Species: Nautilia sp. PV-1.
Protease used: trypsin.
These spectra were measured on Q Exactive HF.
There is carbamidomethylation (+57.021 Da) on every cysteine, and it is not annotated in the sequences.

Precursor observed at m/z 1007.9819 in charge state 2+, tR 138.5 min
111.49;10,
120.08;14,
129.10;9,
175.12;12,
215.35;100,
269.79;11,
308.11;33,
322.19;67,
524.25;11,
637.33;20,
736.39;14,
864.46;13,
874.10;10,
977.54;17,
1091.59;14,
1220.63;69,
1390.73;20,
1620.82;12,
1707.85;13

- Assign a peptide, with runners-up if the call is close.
  - FCSTEGIENLQVLSDFR | very strong

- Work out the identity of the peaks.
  [(120.08, "F immonium"), (175.12, "y(1)"), (308.11, "b(2)"), (322.19, "y(2)"), (524.25, "y(4)"), (637.33, "y(5)"), (736.39, "y(6)"), (864.46, "y(7)"), (977.54, "y(8)"), (1091.59, "y(9)"), (1220.63, "y(10)"), (1390.73, "y(12)"), (1620.82, "y(14)"), (1707.85, "y(15)")]

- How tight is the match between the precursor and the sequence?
  The error is +1.3 ppm, given a calculated m/z of 1007.9806.